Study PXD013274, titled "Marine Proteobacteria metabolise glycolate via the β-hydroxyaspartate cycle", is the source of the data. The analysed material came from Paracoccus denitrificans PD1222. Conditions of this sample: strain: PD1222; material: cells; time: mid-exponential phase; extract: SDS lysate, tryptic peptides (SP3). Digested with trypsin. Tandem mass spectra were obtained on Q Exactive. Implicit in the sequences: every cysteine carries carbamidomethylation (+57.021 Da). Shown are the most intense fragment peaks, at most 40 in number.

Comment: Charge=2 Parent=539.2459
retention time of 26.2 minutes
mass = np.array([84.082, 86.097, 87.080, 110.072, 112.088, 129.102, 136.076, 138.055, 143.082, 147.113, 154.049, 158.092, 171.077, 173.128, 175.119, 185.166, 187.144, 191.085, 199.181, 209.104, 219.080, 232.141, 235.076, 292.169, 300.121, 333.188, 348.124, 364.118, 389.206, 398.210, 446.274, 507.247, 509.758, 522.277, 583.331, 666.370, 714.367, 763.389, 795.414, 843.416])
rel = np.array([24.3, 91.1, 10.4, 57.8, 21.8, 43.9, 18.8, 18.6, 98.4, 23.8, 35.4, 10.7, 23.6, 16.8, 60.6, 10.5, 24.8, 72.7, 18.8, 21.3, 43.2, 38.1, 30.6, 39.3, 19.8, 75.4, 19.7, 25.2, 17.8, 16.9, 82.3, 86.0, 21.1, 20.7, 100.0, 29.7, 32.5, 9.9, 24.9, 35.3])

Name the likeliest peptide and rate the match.
SM(ox)EMHLTGR
Assignment confidence: secure, 99%

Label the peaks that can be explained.
mz,ion
86.097,imm L/I
110.072,imm H
112.088,imm R-17
158.092,y1-17
171.077,b2-64
175.119,y1
232.141,y2
235.076,b2
292.169,y5^2
300.121,b3-64
333.188,y3
364.118,b3
446.274,y4
507.247,parent-64^2
583.331,y5
714.367,y6
843.416,y7

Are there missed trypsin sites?
No.

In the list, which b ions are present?
b2 and b3.